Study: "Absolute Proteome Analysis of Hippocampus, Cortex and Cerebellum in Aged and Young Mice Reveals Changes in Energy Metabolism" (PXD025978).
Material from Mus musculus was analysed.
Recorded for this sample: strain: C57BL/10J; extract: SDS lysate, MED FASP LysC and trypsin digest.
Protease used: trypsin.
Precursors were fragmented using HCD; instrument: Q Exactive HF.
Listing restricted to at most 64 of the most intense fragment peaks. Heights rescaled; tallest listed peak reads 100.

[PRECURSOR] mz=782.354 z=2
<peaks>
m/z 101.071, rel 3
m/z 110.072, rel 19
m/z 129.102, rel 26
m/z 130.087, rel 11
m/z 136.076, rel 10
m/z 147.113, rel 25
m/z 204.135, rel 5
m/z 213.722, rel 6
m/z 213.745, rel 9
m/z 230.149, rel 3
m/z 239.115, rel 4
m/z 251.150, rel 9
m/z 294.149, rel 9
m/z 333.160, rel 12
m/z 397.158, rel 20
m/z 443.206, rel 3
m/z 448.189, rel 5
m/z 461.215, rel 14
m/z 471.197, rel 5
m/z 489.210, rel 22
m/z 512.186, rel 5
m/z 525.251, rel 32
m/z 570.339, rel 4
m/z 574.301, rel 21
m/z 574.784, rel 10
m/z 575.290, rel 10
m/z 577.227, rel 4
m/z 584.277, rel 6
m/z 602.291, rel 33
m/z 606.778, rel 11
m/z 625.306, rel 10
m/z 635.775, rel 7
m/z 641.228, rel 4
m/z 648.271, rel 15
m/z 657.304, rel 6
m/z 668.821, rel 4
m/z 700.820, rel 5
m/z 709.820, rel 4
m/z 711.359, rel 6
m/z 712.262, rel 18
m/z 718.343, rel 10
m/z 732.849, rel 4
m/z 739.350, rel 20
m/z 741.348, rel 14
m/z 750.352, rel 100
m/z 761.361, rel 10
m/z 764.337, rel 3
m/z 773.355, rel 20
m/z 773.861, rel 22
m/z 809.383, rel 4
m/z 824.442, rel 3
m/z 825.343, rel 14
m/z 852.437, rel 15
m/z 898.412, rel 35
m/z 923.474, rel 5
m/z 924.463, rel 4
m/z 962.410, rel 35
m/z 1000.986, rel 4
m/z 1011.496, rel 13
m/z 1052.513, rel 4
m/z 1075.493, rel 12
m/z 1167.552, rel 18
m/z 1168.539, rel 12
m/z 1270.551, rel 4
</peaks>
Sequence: YSTHLHLAEDCM[Oxidation]K - almost certain, 99%
Elemental formula: C66H102N18O22S2
Intensity explained: 84%
Bond coverage: 12 of 12
Protein's organism: Mus musculus
Residues the ladder does not order: none
Interpreted peaks: 110.07: imm(H), 129.10: y1-H2O+, 130.09: y1-NH3+, 136.08: imm(Y), 147.11: y1+, 230.15: y2-CH4SO+, 239.12: internal TH, 251.15: internal HL, 294.15: y2+, 333.16: y3-CH4SO+, 397.16: y3+, 448.19: y4-CH4SO+, 461.22: a4+, 471.20: b4-H2O+, 489.21: b4+, 512.19: y4+, 574.30: a5+, 574.78: y10-CH4SO++, 575.29: y10-CH4SO++ isotope, 577.23: y5-CH4SO+, 584.28: b10++, 602.29: b5+, 606.78: y10++, 625.31: y11-CH4SO++, 635.78: b11++, 641.23: y5+, 648.27: y6-CH4SO+, 657.30: y11++, 668.82: y12-CH4SO++, 700.82: y12++, 711.36: a6+, 712.26: y6+, 739.35: b6+, 750.35: precursor-CH4SO++, 773.36: precursor-H2O++, 773.86: precursor-H2O++ isotope, 824.44: a7+, 825.34: y7+, 852.44: b7+, 898.41: y8-CH4SO+, 923.47: b8+, 962.41: y8+, 1011.50: y9-CH4SO+, 1052.51: b9+, 1075.49: y9+, 1167.55: b10+, 1270.55: b11+